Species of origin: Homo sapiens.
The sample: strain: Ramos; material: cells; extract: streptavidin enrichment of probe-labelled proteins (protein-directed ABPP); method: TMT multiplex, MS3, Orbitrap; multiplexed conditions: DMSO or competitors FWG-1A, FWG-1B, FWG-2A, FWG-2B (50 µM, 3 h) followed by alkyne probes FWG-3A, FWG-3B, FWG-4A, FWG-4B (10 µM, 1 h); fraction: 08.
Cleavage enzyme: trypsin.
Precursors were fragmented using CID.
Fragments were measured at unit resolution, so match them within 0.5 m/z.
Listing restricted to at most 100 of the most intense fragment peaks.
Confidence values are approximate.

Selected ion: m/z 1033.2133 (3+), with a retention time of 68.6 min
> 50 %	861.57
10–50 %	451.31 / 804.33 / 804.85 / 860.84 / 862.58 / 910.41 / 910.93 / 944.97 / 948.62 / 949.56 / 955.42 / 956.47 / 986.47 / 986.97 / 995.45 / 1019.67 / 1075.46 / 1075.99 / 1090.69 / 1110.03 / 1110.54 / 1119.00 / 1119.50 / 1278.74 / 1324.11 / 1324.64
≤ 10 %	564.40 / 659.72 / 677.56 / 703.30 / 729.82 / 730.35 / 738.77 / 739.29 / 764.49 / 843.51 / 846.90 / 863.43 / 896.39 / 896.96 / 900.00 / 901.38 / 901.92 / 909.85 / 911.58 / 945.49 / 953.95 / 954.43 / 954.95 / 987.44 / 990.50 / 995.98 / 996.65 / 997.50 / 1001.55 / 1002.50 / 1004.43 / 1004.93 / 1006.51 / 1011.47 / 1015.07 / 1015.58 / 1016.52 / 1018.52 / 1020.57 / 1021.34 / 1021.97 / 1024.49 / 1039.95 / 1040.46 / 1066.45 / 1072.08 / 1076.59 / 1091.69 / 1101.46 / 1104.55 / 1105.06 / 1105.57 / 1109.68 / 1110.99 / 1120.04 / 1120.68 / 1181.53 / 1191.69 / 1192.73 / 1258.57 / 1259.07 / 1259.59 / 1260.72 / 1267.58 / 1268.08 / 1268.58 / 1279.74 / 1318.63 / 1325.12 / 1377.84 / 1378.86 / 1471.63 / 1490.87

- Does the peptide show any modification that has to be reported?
  Yes. To be listed: a TMTpro tag on the N-terminus and a TMTpro tag on K25.

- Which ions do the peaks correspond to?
  y1 +K(tmtpro) (451.31) | y2 +I (564.40) | y3 +L (677.56) | y4 +S (764.49) | y5 +P (861.57) | y6 +S (948.62) | y7 +A (1019.67) | y8 +A (1090.69) | y9 +T (1191.69) | y10 +S (1278.74) | y11 +V (1377.84) | y12 +L (1490.87) | b7 (955.42) | b9 +PE (1181.53) | b10 +H (1318.63) | b13 2+ +SAM (804.33) | b14 2+ +L (860.84) | b15 2+ +V (910.41) | b16 2+ +S (953.95) | b19 2+ +TAA (1075.46) | b20 2+ +S (1119.00) | b23 2+ +PSL (1267.58) | b24 2+ +I (1324.64) | y5-H2O (843.51) | y10-H2O (1260.72) | b16-H2O 2+ (944.97) | b17-H2O 2+ (995.45) | b20-H2O 2+ (1110.03) | y5 isotope (862.58) | y6 isotope (949.56) | y7 isotope (1020.57) | y8 isotope (1091.69) | y9 isotope (1192.73) | y10 isotope (1279.74) | y11 isotope (1378.86)

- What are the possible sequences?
  1. (tmtpro)-SSSSSSQPEHSAMLVSTAASPSLIK(tmtpro), probability 0.99

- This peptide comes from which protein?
  Lamina-associated polypeptide 2, isoform alpha (TMPO, P42166), residues 291 to 315.

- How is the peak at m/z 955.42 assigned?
  m/z: 955.42 | Ion: b7 | Description: the first 7 residues (SSSSSSQ), charge 1+

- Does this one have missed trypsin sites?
  No, none.

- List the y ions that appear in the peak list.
  y1, y2, y3, y4, y5, y6, y7, y8, y9, y10, y11 and y12.